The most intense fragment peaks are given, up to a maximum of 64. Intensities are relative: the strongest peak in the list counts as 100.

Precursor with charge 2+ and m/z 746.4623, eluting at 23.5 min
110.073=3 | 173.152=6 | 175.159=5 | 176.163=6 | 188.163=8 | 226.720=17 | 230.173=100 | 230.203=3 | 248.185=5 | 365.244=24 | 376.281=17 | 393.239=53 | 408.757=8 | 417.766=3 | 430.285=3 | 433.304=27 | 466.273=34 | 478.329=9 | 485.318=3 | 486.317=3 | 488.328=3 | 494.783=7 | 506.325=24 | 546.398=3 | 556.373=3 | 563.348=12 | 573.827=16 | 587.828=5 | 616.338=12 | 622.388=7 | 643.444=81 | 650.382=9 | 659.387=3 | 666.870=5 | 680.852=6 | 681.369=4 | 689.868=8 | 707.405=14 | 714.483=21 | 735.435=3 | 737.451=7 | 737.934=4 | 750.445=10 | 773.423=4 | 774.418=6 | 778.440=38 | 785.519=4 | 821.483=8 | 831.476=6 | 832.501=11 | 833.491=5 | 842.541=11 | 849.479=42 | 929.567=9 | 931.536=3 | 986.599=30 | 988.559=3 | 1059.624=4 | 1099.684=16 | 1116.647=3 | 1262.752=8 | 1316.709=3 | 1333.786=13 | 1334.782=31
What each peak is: 230.173 = intact tag | 365.244 = a(1) | 376.281 = y(1) | 393.239 = b(1) | 433.304 = y(2) | 478.329 = a(2) | 506.325 = b(2) | 563.348 = b(3) | 622.388 = a(4) | 643.444 = y(4) | 650.382 = b(4) | 707.405 = b(5) | 714.483 = y(5) | 737.451 = precursor-H2O(2+) | 750.445 = a(6) | 778.440 = b(6) | 785.519 = y(6) | 821.483 = a(7) | 831.476 = b(7)-H2O | 842.541 = y(7) | 849.479 = b(7) | 929.567 = y(8) | 986.599 = y(9) | 1059.624 = b(9) | 1099.684 = y(10) | 1116.647 = b(10)
Peptide call: (+229.16)-YIGSGAAPLGK(+229.16) (prob. 99%)
Chemical formula: C63[13C]8H116N14[15N]2O18; Monoisotopic mass: 1490.8863 Da; Mass error: +15.9 ppm; Intensity explained: 68%; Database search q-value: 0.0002; Neutral mass: 1490.910 Da

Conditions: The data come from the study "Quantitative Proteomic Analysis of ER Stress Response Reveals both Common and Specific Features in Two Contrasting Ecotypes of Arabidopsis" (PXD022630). Organism(s): Arabidopsis thaliana. Conditions of this sample: material: whole seedlings. Digestion enzyme: trypsin. Spectra were acquired by HCD fragmentation; the instrument was Q Exactive.